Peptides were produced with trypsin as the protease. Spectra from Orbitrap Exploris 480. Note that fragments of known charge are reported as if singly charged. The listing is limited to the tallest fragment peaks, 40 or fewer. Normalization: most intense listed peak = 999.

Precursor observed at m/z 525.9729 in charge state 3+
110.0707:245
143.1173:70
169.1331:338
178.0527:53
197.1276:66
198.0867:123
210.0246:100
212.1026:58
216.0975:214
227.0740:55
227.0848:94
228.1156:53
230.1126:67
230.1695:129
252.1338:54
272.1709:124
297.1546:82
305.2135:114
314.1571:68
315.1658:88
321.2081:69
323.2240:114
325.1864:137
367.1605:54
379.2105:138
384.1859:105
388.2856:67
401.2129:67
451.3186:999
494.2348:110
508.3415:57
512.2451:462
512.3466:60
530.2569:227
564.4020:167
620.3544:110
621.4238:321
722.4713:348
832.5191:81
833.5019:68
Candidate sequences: {"QSVSQPVQTGLK[TMTpro]": "99%"}
PTMs: a TMTpro tag on K12
Calculated mass: 1574.8953 Da
Precursor error: +1.0 ppm
Matched intensity: 68%
Backbone bonds with an ion: 7 of 11
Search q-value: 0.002
Peak assignments: 169.13 internal PV-CO; 197.13 internal PV; 198.09 b2-H2O+; 212.10 internal QT-H2O; 216.10 b2+; 230.11 internal QT; 297.15 b3-H2O+; 305.21 whole tag; 315.17 b3+; 325.19 internal QPV; 384.19 b4-H2O+; 451.32 y1+; 512.25 b5-H2O+; 530.26 b5+; 564.40 y2+; 621.42 y3+; 722.47 y4+; 832.52 y5-H2O+; 833.50 y5-NH3+